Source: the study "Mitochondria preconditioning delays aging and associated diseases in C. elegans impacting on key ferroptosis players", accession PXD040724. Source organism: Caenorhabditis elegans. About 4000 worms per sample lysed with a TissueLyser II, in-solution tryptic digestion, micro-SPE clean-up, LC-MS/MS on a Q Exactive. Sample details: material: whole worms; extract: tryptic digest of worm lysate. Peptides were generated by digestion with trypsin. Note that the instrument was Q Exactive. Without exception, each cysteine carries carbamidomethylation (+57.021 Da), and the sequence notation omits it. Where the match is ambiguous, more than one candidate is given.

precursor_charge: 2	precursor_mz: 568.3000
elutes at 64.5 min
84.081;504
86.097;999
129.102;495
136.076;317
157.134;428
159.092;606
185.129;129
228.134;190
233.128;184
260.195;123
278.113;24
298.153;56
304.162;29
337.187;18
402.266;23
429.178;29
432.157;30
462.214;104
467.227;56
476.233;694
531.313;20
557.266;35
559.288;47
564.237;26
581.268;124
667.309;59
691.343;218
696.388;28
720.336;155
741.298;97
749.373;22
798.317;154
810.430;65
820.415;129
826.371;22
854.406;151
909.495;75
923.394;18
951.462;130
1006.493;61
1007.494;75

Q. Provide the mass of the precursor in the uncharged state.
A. It comes to 1134.585 Da, via (m/z − 1.00728) × 2.

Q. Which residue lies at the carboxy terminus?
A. Lysine, K.

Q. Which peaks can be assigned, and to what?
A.
y2 +LK	260.195
y4 +AA	402.266
y5 +E	531.313
y6 +C	691.343
y7 +Y	854.406
y8 +P	951.462
y8^2+	476.233
b2 +AI	185.129
y1-H2O	129.102
y8-H2O^2+	467.227
a2	157.134
prec-H2O^2+	559.288
CEAA internal	432.157
imm. K-NH3	84.081
imm. L/I	86.097
imm. Y	136.076

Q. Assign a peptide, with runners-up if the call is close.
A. AIPYCEAALK
P(correct): 0.90
Apparently also in the isolation window: KPEMAYWGCNYER, 3+, precursor 568.58. Ions: y2 304.162, y4 581.268, b6 720.336, y5 741.298, y6 798.317